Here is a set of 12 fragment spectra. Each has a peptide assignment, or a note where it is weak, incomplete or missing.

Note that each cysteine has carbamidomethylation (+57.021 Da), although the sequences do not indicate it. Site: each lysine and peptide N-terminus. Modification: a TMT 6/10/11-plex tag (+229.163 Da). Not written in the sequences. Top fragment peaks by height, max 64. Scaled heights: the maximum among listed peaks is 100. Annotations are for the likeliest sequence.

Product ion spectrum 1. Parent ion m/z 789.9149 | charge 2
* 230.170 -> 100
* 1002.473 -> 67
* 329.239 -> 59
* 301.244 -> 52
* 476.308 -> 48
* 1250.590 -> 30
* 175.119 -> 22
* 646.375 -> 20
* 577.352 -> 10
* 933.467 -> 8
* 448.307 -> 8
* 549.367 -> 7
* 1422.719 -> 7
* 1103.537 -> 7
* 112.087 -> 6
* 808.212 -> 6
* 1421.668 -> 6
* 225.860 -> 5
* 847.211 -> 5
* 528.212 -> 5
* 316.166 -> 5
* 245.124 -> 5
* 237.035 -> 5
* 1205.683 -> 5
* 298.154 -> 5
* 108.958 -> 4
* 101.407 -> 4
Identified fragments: 112.087 (imm R-NH3) | 175.119 (y1) | 230.170 (intact tag) | 245.124 (y2-NH3) | 301.244 (a1) | 329.239 (b1) | 476.308 (b2) | 577.352 (b3) | 646.375 (b4) | 1002.473 (y11) | 1250.590 (y13)
Ranking:
#1 VFTS(-18.01)WTGGGAAASR 35%
#2 other 65%
Observed mass: 1577.815 Da

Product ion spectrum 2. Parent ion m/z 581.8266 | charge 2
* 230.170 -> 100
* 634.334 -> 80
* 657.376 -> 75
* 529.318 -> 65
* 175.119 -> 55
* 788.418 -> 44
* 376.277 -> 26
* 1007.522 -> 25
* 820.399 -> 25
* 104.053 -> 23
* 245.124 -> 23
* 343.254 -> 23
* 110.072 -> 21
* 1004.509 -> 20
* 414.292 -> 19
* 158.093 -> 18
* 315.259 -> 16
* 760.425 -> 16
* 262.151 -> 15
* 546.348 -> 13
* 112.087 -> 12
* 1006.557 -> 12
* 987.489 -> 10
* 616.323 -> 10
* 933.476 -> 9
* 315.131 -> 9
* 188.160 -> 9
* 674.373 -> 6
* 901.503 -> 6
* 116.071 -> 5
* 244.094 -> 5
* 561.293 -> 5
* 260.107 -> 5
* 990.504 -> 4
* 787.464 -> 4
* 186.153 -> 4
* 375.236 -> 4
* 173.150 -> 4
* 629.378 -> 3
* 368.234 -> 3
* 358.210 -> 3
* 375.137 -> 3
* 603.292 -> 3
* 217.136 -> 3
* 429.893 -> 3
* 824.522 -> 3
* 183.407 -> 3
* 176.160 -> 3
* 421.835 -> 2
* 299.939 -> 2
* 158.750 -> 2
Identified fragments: 104.053 (imm M) | 112.087 (imm R-NH3) | 158.093 (y1-NH3) | 175.119 (y1) | 230.170 (intact tag) | 244.094 (internal DQ) | 245.124 (y2-NH3) | 260.107 (internal QM) | 262.151 (y2) | 315.131 (internal ADQ) | 315.259 (a1) | 343.254 (b1) | 358.210 (y3-NH3) | 375.236 (y3) | 414.292 (b2) | 529.318 (b3) | 616.323 (y5-H2O) | 629.378 (a4) | 634.334 (y5) | 657.376 (b4) | 760.425 (a5) | 788.418 (b5) | 820.399 (y7) | 901.503 (b6)
Ranking:
#1 LADQMISR 99%
Modified residues: only the fixed ones
Observed mass: 1161.639 Da

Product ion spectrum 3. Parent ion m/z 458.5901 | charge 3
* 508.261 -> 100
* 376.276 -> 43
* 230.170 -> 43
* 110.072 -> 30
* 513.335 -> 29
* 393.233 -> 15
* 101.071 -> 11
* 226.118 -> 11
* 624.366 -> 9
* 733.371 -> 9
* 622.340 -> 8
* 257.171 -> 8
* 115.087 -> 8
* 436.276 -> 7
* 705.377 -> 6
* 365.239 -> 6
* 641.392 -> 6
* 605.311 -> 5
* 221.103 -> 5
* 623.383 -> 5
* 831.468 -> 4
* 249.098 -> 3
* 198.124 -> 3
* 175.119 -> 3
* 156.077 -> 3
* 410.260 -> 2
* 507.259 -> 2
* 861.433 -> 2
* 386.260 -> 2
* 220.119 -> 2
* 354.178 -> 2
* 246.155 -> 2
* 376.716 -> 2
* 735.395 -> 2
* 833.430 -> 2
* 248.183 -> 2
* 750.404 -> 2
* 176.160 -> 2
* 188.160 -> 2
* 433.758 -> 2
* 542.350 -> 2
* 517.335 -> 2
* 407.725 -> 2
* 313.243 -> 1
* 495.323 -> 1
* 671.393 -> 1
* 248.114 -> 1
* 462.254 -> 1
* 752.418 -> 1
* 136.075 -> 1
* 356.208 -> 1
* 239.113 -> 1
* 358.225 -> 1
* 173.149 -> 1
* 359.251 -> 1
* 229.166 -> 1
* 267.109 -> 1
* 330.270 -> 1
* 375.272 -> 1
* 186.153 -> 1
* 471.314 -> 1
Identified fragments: 101.071 (imm Q) | 110.072 (imm H) | 136.075 (imm Y) | 198.124 (internal PQ-CO) | 226.118 (internal PQ) | 230.170 (intact tag) | 257.171 (y2++) | 354.178 (internal PQQ) | 359.251 (y1-NH3) | 365.239 (a1) | 376.276 (y1) | 376.716 (y4-NH3++) | 393.233 (b1) | 433.758 (y5++) | 495.323 (y2-H2O) | 508.261 (b2) | 513.335 (y2) | 605.311 (b3) | 623.383 (y3-H2O) | 624.366 (y3-NH3) | 641.392 (y3) | 705.377 (a4) | 733.371 (b4) | 752.418 (y4-NH3) | 833.430 (a5) | 861.433 (b5)
Ranking:
#1 YDPQQHK 99%
Modified residues: only the fixed ones
Observed mass: 1372.748 Da

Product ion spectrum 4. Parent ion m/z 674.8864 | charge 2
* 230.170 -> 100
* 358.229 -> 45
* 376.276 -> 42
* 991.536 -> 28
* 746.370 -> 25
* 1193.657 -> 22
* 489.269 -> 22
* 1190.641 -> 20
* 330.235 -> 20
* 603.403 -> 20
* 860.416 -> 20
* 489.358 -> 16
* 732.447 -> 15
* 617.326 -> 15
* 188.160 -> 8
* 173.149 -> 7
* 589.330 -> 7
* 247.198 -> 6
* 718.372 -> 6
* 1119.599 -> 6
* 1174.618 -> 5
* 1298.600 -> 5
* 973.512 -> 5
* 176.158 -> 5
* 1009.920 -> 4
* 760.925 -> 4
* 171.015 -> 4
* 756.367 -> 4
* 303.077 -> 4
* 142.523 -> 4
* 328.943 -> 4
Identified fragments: 230.170 (intact tag) | 330.235 (a1) | 358.229 (b1) | 376.276 (y1) | 489.269 (b2) | 489.358 (y2) | 589.330 (a3) | 603.403 (y3) | 617.326 (b3) | 718.372 (a4) | 732.447 (y4) | 746.370 (b4) | 860.416 (b5) | 973.512 (b6) | 991.536 (y6)
Ranking:
#1 QMQENLK 99%
Modified residues: only the fixed ones
Observed mass: 1347.758 Da

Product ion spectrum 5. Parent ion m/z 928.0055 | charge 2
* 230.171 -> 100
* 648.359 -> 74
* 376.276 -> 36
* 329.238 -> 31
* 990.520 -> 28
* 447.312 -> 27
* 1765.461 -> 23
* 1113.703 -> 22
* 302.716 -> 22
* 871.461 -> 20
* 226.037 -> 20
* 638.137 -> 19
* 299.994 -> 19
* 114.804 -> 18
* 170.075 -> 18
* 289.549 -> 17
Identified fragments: 230.171 (intact tag) | 329.238 (b1) | 376.276 (y1) | 447.312 (y2) | 648.359 (b4) | 990.520 (b7)
Ranking:
#1 VFGDVQDGM(+15.99)TIAK 90%
Modified residues: oxidation on M9
Observed mass: 1853.996 Da

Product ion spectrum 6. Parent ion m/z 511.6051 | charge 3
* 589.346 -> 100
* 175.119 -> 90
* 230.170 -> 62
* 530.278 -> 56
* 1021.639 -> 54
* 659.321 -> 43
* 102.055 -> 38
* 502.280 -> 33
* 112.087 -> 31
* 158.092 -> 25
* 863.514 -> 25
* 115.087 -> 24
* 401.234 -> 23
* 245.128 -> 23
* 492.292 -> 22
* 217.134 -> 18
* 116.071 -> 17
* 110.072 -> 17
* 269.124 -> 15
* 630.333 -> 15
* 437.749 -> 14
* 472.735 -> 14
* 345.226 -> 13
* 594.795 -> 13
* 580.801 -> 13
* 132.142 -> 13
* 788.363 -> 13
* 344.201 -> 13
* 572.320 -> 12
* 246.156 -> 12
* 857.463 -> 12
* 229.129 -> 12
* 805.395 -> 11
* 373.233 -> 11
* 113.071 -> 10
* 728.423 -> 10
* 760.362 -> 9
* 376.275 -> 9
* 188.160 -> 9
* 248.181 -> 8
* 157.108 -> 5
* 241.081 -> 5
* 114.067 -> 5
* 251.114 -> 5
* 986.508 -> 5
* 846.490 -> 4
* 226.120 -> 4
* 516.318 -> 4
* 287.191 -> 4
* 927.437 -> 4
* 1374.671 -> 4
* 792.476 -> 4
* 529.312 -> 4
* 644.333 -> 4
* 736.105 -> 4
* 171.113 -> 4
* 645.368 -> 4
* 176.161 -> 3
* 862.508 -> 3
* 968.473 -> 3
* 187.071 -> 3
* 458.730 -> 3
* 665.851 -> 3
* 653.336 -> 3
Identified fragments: 102.055 (imm E) | 112.087 (imm R-NH3) | 157.108 (y1-H2O) | 158.092 (y1-NH3) | 171.113 (internal VA) | 175.119 (y1) | 187.071 (internal GQ(+0.98)) | 217.134 (internal PF-CO) | 229.129 (y2-NH3) | 230.170 (intact tag) | 245.128 (internal PF) | 246.156 (y2) | 287.191 (b1) | 345.226 (y3) | 401.234 (b3) | 437.749 (y7++) | 472.735 (b7++) | 492.292 (y4) | 502.280 (a4) | 530.278 (b4) | 572.320 (y5-NH3) | 589.346 (y5) | 594.795 (b9++) | 644.333 (b10++) | 659.321 (b5) | 728.423 (y6-NH3) | 788.363 (b6) | 857.463 (y7-NH3) | 927.437 (b7-NH3) | 986.508 (y8-NH3)
Ranking:
#1 GGGQ(+0.98)EERPFVAR 99%
Modified residues: deamidation on Q4
Observed mass: 1531.793 Da

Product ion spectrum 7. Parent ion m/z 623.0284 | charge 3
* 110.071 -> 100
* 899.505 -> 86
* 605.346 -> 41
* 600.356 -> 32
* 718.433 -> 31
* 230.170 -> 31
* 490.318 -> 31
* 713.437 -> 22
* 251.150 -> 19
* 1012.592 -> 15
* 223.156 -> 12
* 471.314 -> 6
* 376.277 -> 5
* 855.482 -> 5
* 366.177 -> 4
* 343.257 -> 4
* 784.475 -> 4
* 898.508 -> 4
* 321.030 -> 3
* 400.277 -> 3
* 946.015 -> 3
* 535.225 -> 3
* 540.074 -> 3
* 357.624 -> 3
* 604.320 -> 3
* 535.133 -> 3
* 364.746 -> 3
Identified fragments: 110.071 (imm H) | 223.156 (internal LH-CO) | 230.170 (intact tag) | 251.150 (internal LH) | 343.257 (b1) | 366.177 (internal DLH) | 376.277 (y1) | 400.277 (b2) | 471.314 (b3) | 490.318 (y2) | 600.356 (b4) | 605.346 (y3) | 713.437 (b5) | 718.433 (y4) | 784.475 (b6) | 855.482 (y5) | 899.505 (b7) | 1012.592 (b8)
Ranking:
#1 LGAQ(+0.98)LADLHLDNK 99%
Modified residues: deamidation on Q4
Observed mass: 1866.063 Da

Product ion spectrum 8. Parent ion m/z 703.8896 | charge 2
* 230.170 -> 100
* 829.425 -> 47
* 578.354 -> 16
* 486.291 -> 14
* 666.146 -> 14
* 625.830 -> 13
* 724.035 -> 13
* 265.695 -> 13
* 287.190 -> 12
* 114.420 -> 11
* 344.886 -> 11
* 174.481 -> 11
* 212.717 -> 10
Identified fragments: 230.170 (intact tag) | 287.190 (b1) | 486.291 (b3) | 578.354 (y3) | 829.425 (b6)
Ranking:
#1 GQAEVDAMK 55%
#2 other 45%
Observed mass: 1405.765 Da

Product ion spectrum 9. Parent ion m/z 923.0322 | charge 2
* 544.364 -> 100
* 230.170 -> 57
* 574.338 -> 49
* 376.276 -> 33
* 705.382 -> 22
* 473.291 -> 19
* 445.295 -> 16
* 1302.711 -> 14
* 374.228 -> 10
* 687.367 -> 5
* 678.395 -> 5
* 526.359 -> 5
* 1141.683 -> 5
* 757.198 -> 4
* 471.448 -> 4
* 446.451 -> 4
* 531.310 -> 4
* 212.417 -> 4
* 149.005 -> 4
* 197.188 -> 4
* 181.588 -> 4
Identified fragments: 230.170 (intact tag) | 374.228 (b2) | 376.276 (y1) | 445.295 (a3) | 473.291 (b3) | 544.364 (y3) | 574.338 (b4) | 687.367 (b5-H2O) | 705.382 (b5)
Ranking:
#1 SGVTMPISALDPAK 90%
Modified residues: only the fixed ones
Observed mass: 1844.050 Da

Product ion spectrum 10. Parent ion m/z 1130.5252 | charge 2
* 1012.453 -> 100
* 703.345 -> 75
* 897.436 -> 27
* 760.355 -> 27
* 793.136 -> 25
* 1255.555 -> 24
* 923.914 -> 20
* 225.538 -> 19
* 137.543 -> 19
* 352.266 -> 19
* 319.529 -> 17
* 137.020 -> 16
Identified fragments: 703.345 (b4) | 760.355 (b5) | 897.436 (b6) | 1012.453 (b7)
Ranking:
#1 TEQDGHDIENECLGMAVL 60%
#2 other 40%
Observed mass: 2259.036 Da

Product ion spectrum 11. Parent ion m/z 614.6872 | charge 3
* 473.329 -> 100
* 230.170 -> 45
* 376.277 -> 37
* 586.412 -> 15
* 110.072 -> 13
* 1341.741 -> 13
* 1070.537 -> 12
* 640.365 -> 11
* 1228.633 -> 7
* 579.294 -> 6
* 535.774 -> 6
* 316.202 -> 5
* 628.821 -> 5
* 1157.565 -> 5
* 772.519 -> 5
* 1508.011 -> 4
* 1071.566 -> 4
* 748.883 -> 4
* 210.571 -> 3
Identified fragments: 230.170 (intact tag) | 376.277 (y1) | 473.329 (y2) | 535.774 (b9++) | 579.294 (b10++) | 586.412 (y3) | 628.821 (b11++) | 640.365 (b4-NH3) | 772.519 (y5) | 1070.537 (b9) | 1157.565 (b10)
Ranking:
#1 SRPSPSGGDSVLPK 90%
Modified residues: only the fixed ones
Observed mass: 1841.040 Da

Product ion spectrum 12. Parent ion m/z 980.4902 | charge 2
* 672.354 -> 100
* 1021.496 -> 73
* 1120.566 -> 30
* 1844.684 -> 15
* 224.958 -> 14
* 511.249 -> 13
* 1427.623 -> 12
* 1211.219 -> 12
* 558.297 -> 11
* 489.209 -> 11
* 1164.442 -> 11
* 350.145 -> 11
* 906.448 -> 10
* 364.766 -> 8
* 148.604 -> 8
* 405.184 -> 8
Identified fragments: 350.145 (internal PHD) | 558.297 (y7) | 672.354 (b5) | 1021.496 (b8) | 1120.566 (b9)
Ranking:
#1 GAQGEPHDVAPNGPSAGGL 90%
Modified residues: only the fixed ones
Observed mass: 1958.966 Da

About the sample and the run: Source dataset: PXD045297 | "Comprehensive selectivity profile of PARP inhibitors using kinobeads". Species of origin: Homo sapiens. Kinobeads competition pull-down with PARP inhibitors (olaparib, talazoparib, niraparib) in a lysate mix of human cell lines and placenta, in a 9-point dose-response with TMT quantification. The aim is to find kinase off-targets of each inhibitor. Enzymatic digestion was performed using trypsin.